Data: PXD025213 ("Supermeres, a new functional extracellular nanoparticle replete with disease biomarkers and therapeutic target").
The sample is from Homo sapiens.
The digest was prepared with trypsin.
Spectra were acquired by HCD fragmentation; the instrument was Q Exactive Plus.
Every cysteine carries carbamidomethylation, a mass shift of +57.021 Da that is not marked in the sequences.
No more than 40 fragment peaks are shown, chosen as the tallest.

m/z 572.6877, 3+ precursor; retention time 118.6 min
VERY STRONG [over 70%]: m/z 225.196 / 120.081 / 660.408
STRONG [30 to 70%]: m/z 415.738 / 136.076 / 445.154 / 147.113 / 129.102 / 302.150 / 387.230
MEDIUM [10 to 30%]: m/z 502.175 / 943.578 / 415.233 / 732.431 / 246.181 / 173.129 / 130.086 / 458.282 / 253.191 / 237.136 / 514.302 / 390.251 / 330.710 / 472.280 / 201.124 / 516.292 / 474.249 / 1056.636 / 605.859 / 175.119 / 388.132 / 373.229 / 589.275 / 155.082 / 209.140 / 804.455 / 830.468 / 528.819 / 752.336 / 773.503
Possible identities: {"(+26.02)-ILHVFHGLLPGFLVK": 0.85}
Theoretical neutral mass: 1715.0287 Da
Explained intensity: 68%
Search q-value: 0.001
Order taken from the database: I1-L2, V4-H6, P10-G11, F12-L13
Fragment ions: [(147.113, "y1+"), (246.181, "y2+"), (660.408, "y6+"), (330.710, "y6++"), (732.431, "y13++"), (253.191, "b2+"), (390.251, "b3+"), (387.230, "b6++"), (830.468, "b7+"), (415.738, "b7++"), (472.280, "b8++"), (1056.636, "b9+"), (528.819, "b9++"), (605.859, "b11++"), (129.102, "y1-H2O+"), (130.086, "y1-NH3+"), (225.196, "a2+"), (155.082, "int PG"), (209.140, "int HV-CO"), (237.136, "int HV"), (302.150, "int PGF"), (415.233, "int LPGF"), (514.302, "int PGFLV"), (120.081, "immonium F")]